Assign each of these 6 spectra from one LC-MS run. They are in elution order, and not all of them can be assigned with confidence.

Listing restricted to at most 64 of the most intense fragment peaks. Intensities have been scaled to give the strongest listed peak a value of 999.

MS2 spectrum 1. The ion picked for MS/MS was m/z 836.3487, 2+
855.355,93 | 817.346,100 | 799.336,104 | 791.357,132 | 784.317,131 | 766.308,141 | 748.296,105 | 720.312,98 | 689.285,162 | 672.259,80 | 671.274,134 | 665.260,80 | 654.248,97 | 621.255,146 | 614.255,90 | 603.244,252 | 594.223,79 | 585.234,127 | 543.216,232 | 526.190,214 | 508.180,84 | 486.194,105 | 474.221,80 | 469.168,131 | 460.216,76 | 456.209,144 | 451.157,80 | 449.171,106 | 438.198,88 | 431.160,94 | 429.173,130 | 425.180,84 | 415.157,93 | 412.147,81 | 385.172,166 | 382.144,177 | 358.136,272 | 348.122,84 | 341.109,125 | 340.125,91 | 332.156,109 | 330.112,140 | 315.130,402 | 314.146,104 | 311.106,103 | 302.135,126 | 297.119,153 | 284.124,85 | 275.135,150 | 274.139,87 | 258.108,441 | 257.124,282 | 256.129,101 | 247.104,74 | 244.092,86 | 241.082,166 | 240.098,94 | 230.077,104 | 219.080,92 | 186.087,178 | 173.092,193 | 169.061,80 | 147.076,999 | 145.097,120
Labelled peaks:
- a2, 145.097
- y1, 147.076
- b2, 173.092
- QG internal, 186.087
- AM(+15.99) internal, 219.080
- GGD internal, 230.077
- DQ internal, 244.092
- b3-H2O, 256.129
- y2-H2O, 257.124
- y2-NH3, 258.108
- b3, 274.139
- y2, 275.135
- ATE-H2O internal, 284.124
- ATE internal, 302.135
- M(+15.99)Y internal, 311.106
- y3-H2O, 314.146
- y3-NH3, 315.130
- EAM(+15.99)-H2O internal, 330.112
- y3, 332.156
- EAM(+15.99) internal, 348.122
- QGGD internal, 358.136
- AM(+15.99)Y internal, 382.144
- b4-H2O, 385.172
- DQGQ internal, 429.173
- TEAM(+15.99) internal, 449.171
- b5-H2O, 456.209
- y4, 460.216
- b5, 474.221
- b6-H2O, 603.244
- y6-H2O, 614.255
- b6, 621.255
- y7-H2O, 671.274
- y7-NH3, 672.259
- y7, 689.285
- b7-H2O, 766.308
- b7, 784.317
- b8-CH4SO, 791.357
- y8-H2O, 799.336
- y8, 817.346
- b8, 855.355
Candidates:
- TATEAM(+15.99)YAQGGDQGQQ (near certain)

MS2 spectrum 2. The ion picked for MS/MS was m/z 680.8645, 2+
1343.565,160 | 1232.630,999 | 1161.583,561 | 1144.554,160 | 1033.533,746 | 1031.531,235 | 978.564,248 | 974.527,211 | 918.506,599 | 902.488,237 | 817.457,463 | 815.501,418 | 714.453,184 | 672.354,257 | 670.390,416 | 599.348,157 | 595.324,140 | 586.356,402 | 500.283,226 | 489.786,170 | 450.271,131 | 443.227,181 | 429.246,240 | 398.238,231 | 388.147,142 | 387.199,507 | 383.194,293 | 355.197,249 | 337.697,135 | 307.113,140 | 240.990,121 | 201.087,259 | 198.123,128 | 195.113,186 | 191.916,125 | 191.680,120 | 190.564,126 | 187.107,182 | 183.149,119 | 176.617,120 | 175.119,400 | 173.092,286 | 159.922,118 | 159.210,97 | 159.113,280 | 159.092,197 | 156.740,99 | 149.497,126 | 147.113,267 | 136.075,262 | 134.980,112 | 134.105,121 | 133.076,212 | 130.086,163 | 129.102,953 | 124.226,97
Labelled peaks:
- y1, 175.119
- y3, 387.199
- b4, 443.227
- y4, 500.283
- y5, 599.348
- y6, 670.390
- p-NH3^2+, 672.354
- y7, 817.457
- y8, 918.506
- b9, 974.527
- y9, 1033.533
- y10-NH3, 1144.554
- y10, 1161.583
- y11, 1232.630
Candidates:
- KAQDTFAVIPDR (near certain)

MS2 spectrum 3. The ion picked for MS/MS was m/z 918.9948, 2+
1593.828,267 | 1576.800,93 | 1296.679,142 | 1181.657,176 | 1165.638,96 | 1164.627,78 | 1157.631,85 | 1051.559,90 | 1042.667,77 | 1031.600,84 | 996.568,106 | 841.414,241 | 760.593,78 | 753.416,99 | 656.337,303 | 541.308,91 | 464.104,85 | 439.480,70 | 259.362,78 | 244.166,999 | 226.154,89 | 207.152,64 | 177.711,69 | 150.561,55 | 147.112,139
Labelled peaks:
- y1, 147.112
- y2-H2O, 226.154
- y2, 244.166
- b5, 541.308
- b6, 656.337
- b8, 841.414
- y9, 996.568
- b10, 1051.559
- b11, 1164.627
- b11 isotope, 1165.638
- y11, 1181.657
- y12, 1296.679
- b15-NH3, 1576.800
- b15, 1593.828
Candidates:
- KGNQLN(+0.98)GQPILQVSDPK (very likely)

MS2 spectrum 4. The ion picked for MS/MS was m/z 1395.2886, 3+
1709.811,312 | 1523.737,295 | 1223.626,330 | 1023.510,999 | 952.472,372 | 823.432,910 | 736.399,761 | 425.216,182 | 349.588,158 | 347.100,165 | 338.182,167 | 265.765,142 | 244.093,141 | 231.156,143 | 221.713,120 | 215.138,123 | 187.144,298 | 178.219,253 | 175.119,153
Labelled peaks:
- y1, 175.119
- a2, 187.144
- b2, 215.138
- DQ internal, 244.093
- y2, 338.182
- C(+57.02)EG internal, 347.100
- y3, 425.216
- y6, 736.399
- y7, 823.432
- y8, 952.472
- y9, 1023.510
- y11, 1223.626
- y14, 1523.737
- y16, 1709.811
Candidates:
- TIAN(+0.98)GDQKDTNGNGIGDVC(+57.02)EGLDQGEGNETVAESPLTSYR as its M+1 isotope (long shot)
- TIANGDQKDTN(+0.98)GNGIGDVC(+57.02)EGLDQGEGNETVAESPLTSYR as its M+1 isotope (long shot)
- TIANGDQKDTNGN(+0.98)GIGDVC(+57.02)EGLDQGEGNETVAESPLTSYR as its M+1 isotope (long shot)

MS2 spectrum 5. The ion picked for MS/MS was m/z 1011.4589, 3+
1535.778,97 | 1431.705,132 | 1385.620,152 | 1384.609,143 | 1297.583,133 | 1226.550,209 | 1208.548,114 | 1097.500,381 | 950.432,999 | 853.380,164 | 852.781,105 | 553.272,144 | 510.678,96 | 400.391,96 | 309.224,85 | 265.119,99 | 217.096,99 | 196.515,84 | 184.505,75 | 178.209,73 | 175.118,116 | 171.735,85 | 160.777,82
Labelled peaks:
- y1, 175.118
- b2, 265.119
- y4, 553.272
- y7, 853.380
- y8, 950.432
- y9, 1097.500
- y10-H2O, 1208.548
- y10, 1226.550
- y11, 1297.583
- y12, 1384.609
- b25^2+, 1385.620
Candidates:
- YTN(+0.98)GKLTESTFAEGFSAEFPNGEYQSR as its M+1 isotope (very likely)

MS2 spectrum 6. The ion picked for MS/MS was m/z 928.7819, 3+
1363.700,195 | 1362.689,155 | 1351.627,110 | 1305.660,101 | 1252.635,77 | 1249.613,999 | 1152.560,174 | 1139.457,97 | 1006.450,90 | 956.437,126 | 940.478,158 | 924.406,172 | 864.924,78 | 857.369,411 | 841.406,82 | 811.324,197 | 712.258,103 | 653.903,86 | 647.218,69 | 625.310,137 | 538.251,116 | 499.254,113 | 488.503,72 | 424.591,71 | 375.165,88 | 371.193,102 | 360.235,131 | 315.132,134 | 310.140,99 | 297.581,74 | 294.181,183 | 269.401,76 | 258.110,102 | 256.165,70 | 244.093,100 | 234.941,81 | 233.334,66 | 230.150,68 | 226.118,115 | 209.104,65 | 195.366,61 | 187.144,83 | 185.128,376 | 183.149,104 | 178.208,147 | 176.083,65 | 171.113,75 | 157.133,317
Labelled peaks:
- a2, 157.133
- b2, 185.128
- DQ internal, 244.093
- b3, 256.165
- AAD internal, 258.110
- y2, 294.181
- PPD internal, 310.140
- ADQ internal, 315.132
- b4, 371.193
- b5, 499.254
- PPDVE internal, 538.251
- y11^2+, 625.310
- y7, 841.406
- y8, 940.478
- y10, 1152.560
- y11, 1249.613
- y12, 1362.689
- y12 isotope, 1363.700
Candidates:
- IAADQIEDDGTGHVLPPDVEGFDVFK (very likely)

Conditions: The analysed material came from Flavobacterium johnsoniae UW101. Experimental condition: strain: UW101; extract: SDS-PAGE gel bands, trypsin digest. The proteins had been digested by trypsin. The instrument in this experiment was Orbitrap Fusion Lumos.